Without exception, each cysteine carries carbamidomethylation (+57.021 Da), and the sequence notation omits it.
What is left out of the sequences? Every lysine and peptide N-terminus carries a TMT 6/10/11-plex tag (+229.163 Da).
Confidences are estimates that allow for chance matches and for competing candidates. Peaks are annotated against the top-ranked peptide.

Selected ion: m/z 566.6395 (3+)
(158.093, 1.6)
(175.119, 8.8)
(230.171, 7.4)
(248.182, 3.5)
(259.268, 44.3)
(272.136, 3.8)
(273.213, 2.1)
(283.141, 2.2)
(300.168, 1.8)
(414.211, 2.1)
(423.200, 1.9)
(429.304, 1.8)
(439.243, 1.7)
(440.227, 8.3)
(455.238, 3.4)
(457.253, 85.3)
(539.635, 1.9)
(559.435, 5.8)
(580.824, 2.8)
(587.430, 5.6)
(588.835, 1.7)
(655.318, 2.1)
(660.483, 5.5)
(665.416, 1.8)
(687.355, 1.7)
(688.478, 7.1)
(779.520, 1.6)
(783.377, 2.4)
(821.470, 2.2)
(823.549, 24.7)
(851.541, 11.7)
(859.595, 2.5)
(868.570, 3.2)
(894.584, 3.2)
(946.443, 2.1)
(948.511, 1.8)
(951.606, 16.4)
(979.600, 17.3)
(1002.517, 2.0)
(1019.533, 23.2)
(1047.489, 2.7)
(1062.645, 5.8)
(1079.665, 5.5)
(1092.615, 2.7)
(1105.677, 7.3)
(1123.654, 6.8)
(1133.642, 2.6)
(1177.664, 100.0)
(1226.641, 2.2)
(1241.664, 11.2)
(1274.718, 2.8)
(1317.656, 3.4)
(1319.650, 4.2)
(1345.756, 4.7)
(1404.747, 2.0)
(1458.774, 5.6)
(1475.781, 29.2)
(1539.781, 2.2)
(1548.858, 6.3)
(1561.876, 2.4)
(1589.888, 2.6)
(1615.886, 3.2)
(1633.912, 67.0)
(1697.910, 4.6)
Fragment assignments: 1177.664 (b(6)-CH4SO) | 457.253 (y(4)) | 823.549 (a(3)) | 979.600 (b(4)) | 951.606 (a(4)) | 851.541 (b(3)) | 1241.664 (b(6)) | 175.119 (y(1)) | 440.227 (y(4)-NH3) | 230.171 (whole tag) | 688.478 (b(2)) | 559.435 (a(1)) | 1062.645 (b(5)-CH4SO) | 587.430 (b(1)) | 660.483 (a(2)) | 1345.756 (b(8)-CH4SO) | 1697.910 (prec) | 272.136 (y(2)-NH3) | 1274.718 (b(7)-CH4SO) | 1047.489 (y(9)-CH4SO) | 783.377 (y(7)-CH4SO) | 283.141 (int(PAN)) | 655.318 (y(6)-CH4SO) | 946.443 (y(8)-CH4SO) | 439.243 (y(4)-H2O) | 158.093 (y(1)-NH3)
First choice: KTYQM(ox)DPANR
Confidence: 99%
Could also be: -
Modified residues: oxidation on M5 | Elemental formula: C67[13C]8H122N18[15N]2O22S | Precursor mass error: -0.3 ppm | Matched intensity: 57% | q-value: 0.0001 | Protein match: Delta-aminolevulinic acid dehydratase (hemB, P30950) | Residues: 218-227 | Taxon: Bacillus subtilis | Precursor neutral mass: 1696.897 Da

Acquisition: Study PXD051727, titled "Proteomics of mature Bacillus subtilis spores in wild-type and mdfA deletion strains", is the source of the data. Material from Bacillus subtilis PY79 was analysed. Experimental condition: strain: PY79; material: mature spores; extract: high pH reversed-phase peptide fraction; fraction: 4. Protein cleavage by trypsin. The instrument was Orbitrap Fusion.